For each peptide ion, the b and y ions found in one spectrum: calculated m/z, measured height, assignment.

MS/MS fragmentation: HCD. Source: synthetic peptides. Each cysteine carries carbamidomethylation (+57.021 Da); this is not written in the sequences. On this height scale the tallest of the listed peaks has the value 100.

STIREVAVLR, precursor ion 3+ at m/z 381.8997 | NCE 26
144.605 <1%> y2++ | 175.119 <6%> y1+ | 189.087 <9%> b2+ |
194.139 <1%> y3++ | 229.640 <1%> b4++ | 229.658 <1%> y4++ |
279.192 <1%> y5++ | 288.203 <13%> y2+ | 294.161 <3%> b5++ |
343.695 <1%> b6++ | 379.214 <1%> b7++ | 387.271 <21%> y3+ |
421.764 <11%> y7++ | 458.309 <31%> y4+ | 478.306 <100%> y8++ |
528.830 <29%> y9++ | 557.377 <2%> y5+ | 587.315 <11%> b5+ |
686.383 <6%> b6+ | 757.420 <4%> b7+ | 856.489 <1%> b8+

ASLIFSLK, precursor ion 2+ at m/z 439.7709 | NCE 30
147.113 <15%> y1+ | 159.076 <27%> b2+ | 260.197 <17%> y2+ |
272.160 <8%> b3+ | 304.194 <2%> y5++ | 347.229 <32%> y3+ |
360.736 <3%> y6++ | 385.245 <1%> b4+ | 494.297 <96%> y4+ |
607.381 <100%> y5+ | 720.465 <64%> y6+ | 807.497 <35%> y7+

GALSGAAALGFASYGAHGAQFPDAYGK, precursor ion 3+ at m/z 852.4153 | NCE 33
129.066 <6%> b2+ | 147.113 <21%> y1+ | 204.134 <32%> y2+ |
242.150 <100%> b3+ | 329.182 <17%> b4+ | 367.198 <24%> y3+ |
386.203 <9%> b5+ | 438.235 <20%> y4+ | 457.241 <12%> b6+ |
528.278 <10%> b7+ | 595.783 <8%> y11++ | 650.314 <50%> y6+ |
797.383 <16%> y7+ | 820.379 <16%> y16++ | 922.424 <25%> y18++ |
925.441 <14%> y8+ | 996.479 <11%> y9+ | 1053.500 <22%> y10+ |
1190.559 <19%> y11+ | 1318.617 <21%> y13+

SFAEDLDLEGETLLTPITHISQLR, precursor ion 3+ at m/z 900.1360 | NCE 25
175.119 <4%> y1+ | 235.108 <66%> b2+ | 288.203 <1%> y2+ |
306.145 <41%> b3+ | 377.222 <1%> y6++ | 416.262 <1%> y3+ |
427.746 <2%> y7++ | 435.187 <20%> b4+ | 503.294 <6%> y4+ |
532.814 <26%> y9++ | 550.214 <22%> b5+ | 583.338 <21%> y10++ |
616.378 <3%> y5+ | 639.880 <9%> y11++ | 663.298 <16%> b6+ |
696.422 <7%> y12++ | 746.946 <16%> y13++ | 753.437 <5%> y6+ |
778.325 <16%> b7+ | 811.467 <12%> y14++ | 839.978 <85%> y15++ |
854.484 <7%> y7+ | 891.409 <9%> b8+ | 904.499 <67%> y16++ |
961.041 <49%> y17++ | 1018.555 <100%> y18++ | 1020.452 <9%> b9+ |
1064.621 <36%> y9+ | 1075.097 <42%> y19++ | 1132.610 <65%> y20++ |
1165.669 <17%> y10+ | 1197.132 <48%> y21++ | 1232.650 <64%> y22++ |
1278.753 <8%> y11+ | 1307.564 <2%> b12+ | 1391.837 <2%> y12+ |
1492.885 <2%> y13+

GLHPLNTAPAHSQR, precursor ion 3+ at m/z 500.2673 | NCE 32
171.113 <1%> b2+ | 175.119 <5%> y1+ | 264.138 <17%> y4++ |
299.656 <4%> y5++ | 303.178 <3%> y2+ | 308.172 <42%> b3+ |
316.679 <3%> b6++ | 348.183 <47%> y6++ | 367.203 <9%> b7++ |
383.701 <4%> y7++ | 390.210 <17%> y3+ | 402.722 <2%> b8++ |
405.224 <1%> b4+ | 434.225 <2%> y8++ | 491.247 <8%> y9++ |
518.309 <3%> b5+ | 527.268 <20%> y4+ | 547.789 <5%> y10++ |
555.296 <1%> b11++ | 596.315 <36%> y11++ | 598.306 <15%> y5+ |
632.352 <12%> b6+ | 664.845 <2%> y12++ | 695.358 <100%> y6+ |
733.399 <16%> b7+ | 766.395 <7%> y7+ | 804.436 <8%> b8+ |
867.443 <4%> y8+ | 972.526 <2%> b10+ | 981.486 <8%> y9+ |
1094.570 <2%> y10+

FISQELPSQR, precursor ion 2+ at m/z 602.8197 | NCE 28
175.119 <4%> y1+ | 261.160 <34%> b2+ | 300.677 <1%> y5++ |
303.178 <1%> y2+ | 348.192 <7%> b3+ | 390.210 <5%> y3+ |
429.227 <2%> y7++ | 472.743 <9%> y8++ | 476.250 <2%> b4+ |
487.262 <81%> y4+ | 529.285 <2%> y9++ | 600.346 <33%> y5+ |
605.293 <10%> b5+ | 718.377 <3%> b6+ | 729.389 <35%> y6+ |
815.430 <1%> b7+ | 857.448 <14%> y7+ | 944.480 <100%> y8+ |
1057.564 <2%> y9+

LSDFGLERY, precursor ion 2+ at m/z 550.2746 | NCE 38
182.081 <4%> y1+ | 201.123 <16%> b2+ | 316.150 <14%> b3+ |
338.182 <19%> y2+ | 392.703 <1%> y6++ | 467.225 <13%> y3+ |
520.240 <2%> b5+ | 580.309 <13%> y4+ | 637.330 <83%> y5+ |
784.399 <100%> y6+ | 899.426 <60%> y7+ | 986.458 <75%> y8+